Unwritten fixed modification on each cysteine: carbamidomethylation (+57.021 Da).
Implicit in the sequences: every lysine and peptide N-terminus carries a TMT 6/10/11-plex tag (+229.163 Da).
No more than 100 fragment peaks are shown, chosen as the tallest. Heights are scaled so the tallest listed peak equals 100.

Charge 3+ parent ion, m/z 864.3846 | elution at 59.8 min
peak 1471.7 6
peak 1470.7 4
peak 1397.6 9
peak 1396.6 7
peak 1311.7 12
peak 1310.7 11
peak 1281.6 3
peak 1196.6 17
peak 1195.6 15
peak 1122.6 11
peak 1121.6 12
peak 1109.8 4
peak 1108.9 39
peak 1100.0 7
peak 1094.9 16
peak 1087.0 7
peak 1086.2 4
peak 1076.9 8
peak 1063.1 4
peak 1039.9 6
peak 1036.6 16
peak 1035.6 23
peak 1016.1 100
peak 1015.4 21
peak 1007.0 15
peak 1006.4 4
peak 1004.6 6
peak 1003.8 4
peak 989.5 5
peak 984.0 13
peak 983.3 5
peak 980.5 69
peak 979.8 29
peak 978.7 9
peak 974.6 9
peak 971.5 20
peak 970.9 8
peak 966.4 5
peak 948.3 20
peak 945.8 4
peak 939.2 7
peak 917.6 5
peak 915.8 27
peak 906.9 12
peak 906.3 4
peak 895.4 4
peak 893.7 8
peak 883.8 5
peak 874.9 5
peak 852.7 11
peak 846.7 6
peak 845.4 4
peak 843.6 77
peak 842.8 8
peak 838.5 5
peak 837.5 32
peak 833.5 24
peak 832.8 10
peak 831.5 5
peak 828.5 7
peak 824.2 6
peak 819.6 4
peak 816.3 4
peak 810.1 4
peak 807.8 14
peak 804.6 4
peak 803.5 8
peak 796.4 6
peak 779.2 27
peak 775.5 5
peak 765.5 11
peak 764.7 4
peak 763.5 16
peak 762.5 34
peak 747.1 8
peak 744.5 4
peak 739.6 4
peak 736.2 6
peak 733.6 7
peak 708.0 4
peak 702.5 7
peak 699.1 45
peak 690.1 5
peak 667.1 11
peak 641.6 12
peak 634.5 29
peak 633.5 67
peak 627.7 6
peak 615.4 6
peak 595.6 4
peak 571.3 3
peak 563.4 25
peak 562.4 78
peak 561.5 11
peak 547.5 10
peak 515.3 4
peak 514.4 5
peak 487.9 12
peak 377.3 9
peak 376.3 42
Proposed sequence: M[Oxidation]HTSTGGGFCDCGDTEAWK
Conf.: 0.99
PTMs: oxidation on M1; Formula: C102[13C]8H165N27[15N]2O37S3; Mass error: +1.1 ppm; Share of listed intensity explained: 45%; Bonds covered: 14 of 18; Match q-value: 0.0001; Source protein: E3 ubiquitin-protein ligase UBR1 (UBR1, Q8IWV7); Position in protein: 140-158; Protein's organism: Homo sapiens; Observed mass: 2590.132 Da
What each peak is: y(1) = 376.3, b(8)^2 = 487.9, b(2) = 514.4, b(9)^2 = 561.5, y(2) = 562.4, y(2)+i = 563.4, y(3) = 633.5, y(3)+i = 634.5, b(10)^2 = 641.6, b(11)^2 = 699.1, b(4) = 702.5, y(4)-H2O = 744.5, y(4) = 762.5, y(4)+i = 763.5, a(5) = 775.5, b(12)^2 = 779.2, b(5) = 803.5, b(5)+i = 804.6, b(13)^2 = 807.8, b(15)^2 = 915.8, b(7) = 917.6, b(8) = 974.6, y(6) = 978.7, b(17)^2 = 1015.4, y(7) = 1035.6, y(7)+i = 1036.6, b(18)^2 = 1108.9, b(9) = 1121.6, y(8) = 1195.6, b(10) = 1281.6, y(9) = 1310.7, b(11) = 1396.6, y(10) = 1470.7

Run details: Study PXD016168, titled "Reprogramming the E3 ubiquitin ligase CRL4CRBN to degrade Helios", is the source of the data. organism=Homo sapiens. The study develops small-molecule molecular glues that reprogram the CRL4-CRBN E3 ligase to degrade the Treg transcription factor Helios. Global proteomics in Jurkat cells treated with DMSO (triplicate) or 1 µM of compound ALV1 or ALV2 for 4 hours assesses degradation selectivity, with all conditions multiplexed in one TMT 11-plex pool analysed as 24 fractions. The sample: run type: fraction series; strain: Jurkat; material: cells; health: T-cell acute lymphoblastic leukemia cell line; time: 4 hours; tmt channels: vehicle (DMSO) x3, ALV1 1 µM, ALV2 1 µM; fraction: 21. For digestion, trypsin was used. Acquired on Orbitrap Fusion Lumos with CID. Expect fragment mass errors of up to 0.5 m/z.